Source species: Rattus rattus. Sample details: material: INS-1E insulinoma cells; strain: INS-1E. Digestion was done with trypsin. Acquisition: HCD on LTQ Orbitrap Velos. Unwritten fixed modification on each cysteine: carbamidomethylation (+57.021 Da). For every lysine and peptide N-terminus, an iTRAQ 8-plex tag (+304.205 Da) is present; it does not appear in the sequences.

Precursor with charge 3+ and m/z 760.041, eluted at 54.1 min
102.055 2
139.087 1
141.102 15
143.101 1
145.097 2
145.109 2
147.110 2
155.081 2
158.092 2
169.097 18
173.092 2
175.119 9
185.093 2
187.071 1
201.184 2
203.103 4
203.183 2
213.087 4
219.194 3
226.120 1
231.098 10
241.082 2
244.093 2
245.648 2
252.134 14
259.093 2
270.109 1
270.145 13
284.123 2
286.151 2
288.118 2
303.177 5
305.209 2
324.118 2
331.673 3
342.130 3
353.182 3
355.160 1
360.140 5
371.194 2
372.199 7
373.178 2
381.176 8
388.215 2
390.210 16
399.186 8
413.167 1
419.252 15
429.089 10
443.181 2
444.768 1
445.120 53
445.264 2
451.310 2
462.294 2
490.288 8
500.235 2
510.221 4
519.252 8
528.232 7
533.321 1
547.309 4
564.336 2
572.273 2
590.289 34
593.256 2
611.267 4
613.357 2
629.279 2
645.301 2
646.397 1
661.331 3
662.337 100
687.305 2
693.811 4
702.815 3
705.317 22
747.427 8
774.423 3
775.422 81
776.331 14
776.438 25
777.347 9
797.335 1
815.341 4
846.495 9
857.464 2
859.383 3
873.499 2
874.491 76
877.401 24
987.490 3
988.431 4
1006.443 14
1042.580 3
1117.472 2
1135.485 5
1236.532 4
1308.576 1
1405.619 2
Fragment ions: 175.12 y1, 303.18 y3, 390.21 y4, 519.25 y5, 590.29 y6, 705.32 y7, 877.40 y9, 1006.44 y10, 1135.49 y11, 1236.53 y12, 702.82 y14++, 419.25 b1, 490.29 b2, 547.31 b3, 662.34 b4, 775.42 b5, 874.49 b6, 1042.58 b8, 158.09 y1-NH3, 286.15 y3-NH3, 372.20 y4-H2O, 572.27 y6-H2O, 687.31 y7-H2O, 859.38 y9-H2O, 988.43 y10-H2O, 1117.47 y11-H2O, 693.81 y14-H2O++, 857.46 b6-NH3, 462.29 a2, 747.43 a5, 846.50 a6, 141.10 internal PA-CO, 145.10 internal AT-CO, 155.08 internal AT-H2O, 169.10 internal PA, 173.09 internal AT, 187.07 internal AD, 203.10 internal TE-CO, 213.09 internal TE-H2O, 231.10 internal TE, 241.08 internal EE-H2O, 244.09 internal AGD, 252.13 internal PAT-H2O, 259.09 internal EE, 270.11 internal TAD-H2O, 270.15 internal PAT, 288.12 internal TAD, 342.13 internal TEE-H2O, 360.14 internal TEE, 399.19 internal PATE, 528.23 internal PATEE, 629.28 internal PATEET, 102.06 imm(E), 305.21 tag ion, 776.44 b5 iso1
Potential peptides:
  NAGDLVPATEETADAESGAR, confident, 99%
Mods: only the fixed ones
Calculated mass: 2277.1028 Da
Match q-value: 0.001
Protein: CDKN2A-interacting protein (Cdkn2aip, Q5U2X0)
Location: 42-61
Measured neutral mass: 2277.101 Da
Order taken from the database: P7-A8, T12-A13, G18-A19